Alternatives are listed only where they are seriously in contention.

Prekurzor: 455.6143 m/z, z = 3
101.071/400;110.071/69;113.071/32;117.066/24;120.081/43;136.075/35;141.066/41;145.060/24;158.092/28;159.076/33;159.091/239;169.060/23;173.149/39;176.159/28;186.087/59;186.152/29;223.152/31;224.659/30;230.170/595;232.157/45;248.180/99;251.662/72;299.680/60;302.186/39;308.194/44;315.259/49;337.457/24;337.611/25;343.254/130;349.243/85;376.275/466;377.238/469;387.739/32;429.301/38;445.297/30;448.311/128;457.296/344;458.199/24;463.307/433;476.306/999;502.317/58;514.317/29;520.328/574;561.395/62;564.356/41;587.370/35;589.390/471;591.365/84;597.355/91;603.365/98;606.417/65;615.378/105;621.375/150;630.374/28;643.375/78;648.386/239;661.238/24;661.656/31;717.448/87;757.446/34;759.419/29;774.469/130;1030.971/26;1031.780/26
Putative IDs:
* (tmt)-FVIQGAGSK(tmt), probability 99%
Modified residues: a TMT 6/10/11-plex tag on the N-terminus and a TMT 6/10/11-plex tag on K9
Molecular formula: C57[13C]8H107N13[15N]2O16
Precursor error: -1.4 ppm
Share of listed intensity explained: 71%
Backbone bonds with an ion: 8 of 8
Species: Mus musculus
Measured neutral mass: 1363.821 Da
Annotation:
101.071 → immonium Q
117.066 → int. GS-CO
120.081 → immonium F
145.060 → int. GS
158.092 → int. QG-CO
186.087 → int. QG
223.152 → y2-H2O^2
230.170 → tag ion
232.157 → y2^2
251.662 → y3-H2O^2
349.243 → a1
376.275 → y1
377.238 → b1
445.297 → y2-H2O
448.311 → a2
463.307 → y2
476.306 → b2
502.317 → y3-H2O
520.328 → y3
561.395 → a3
589.390 → b3
591.365 → y4
630.374 → y5-H2O
648.386 → y5
717.448 → b4
757.446 → b5-NH3
759.419 → y6-NH3
774.469 → b5

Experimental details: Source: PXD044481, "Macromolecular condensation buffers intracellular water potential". Biological source: Mus musculus. Conditions of this sample: material: primary lung fibroblasts; tmt channels: control, hypoosmotic, hyperosmotic, low temperature, high temperature (duplicates) mixed in one run. Digestion of the proteins employed trypsin. Fragment spectra were generated by HCD and measured on Q Exactive.